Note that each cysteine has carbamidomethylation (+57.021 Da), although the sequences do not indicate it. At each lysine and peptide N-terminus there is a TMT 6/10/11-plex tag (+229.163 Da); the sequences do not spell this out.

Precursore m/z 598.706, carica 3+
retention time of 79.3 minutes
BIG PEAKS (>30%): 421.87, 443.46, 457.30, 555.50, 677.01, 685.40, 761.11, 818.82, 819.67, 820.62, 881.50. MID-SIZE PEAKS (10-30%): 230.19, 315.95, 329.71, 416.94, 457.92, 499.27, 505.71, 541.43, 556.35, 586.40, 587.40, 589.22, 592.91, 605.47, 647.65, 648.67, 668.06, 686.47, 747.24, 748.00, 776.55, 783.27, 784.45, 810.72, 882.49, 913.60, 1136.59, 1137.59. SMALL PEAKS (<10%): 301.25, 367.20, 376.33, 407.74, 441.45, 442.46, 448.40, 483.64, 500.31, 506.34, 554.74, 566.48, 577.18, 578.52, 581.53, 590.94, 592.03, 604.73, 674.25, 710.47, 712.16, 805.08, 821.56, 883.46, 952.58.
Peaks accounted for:
| m/z | ion |
|---|---|
| 301.25 | b1 |
| 329.71 | b2^2 |
| 421.87 | b4^2 |
| 441.45 | y9^2 |
| 442.46 | y4 |
| 457.30 | b5^2 |
| 499.27 | y5 |
| 555.50 | b7^2 |
| 586.40 | y6 |
| 587.40 | y6 isotope |
| 592.91 | precursor-18^3 |
| 648.67 | b9^2 |
| 668.06 | b10-18^2 |
| 677.01 | b10^2 |
| 685.40 | y7 |
| 686.47 | y7 isotope |
| 761.11 | b12^2 |
| 810.72 | b13^2 |
| 881.50 | y9 |
| 882.49 | y9 isotope |
| 913.60 | b5 |
| 952.58 | y10 |
| 1136.59 | y12 |
| 1137.59 | y12 isotope |
Peptide call: AKPSAPVVSGPAVR (0.99)
Mods: only the fixed ones | Molecular formula: C75[13C]8H142N20[15N]2O21 | Theoretical neutral mass: 1793.0929 Da | Matched intensity: 47% | Cleavages seen: 10 of 13 | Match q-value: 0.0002 | Species: Homo sapiens | Measured neutral mass: 1793.096 Da

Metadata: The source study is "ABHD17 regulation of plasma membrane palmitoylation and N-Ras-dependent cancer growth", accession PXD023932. Organism(s): Homo sapiens. The sample: strain: OCI-AML3; material: cells. Digest: trypsin. Fragmentation type: CID. Fragment masses are of low resolution, good to about 0.5 m/z.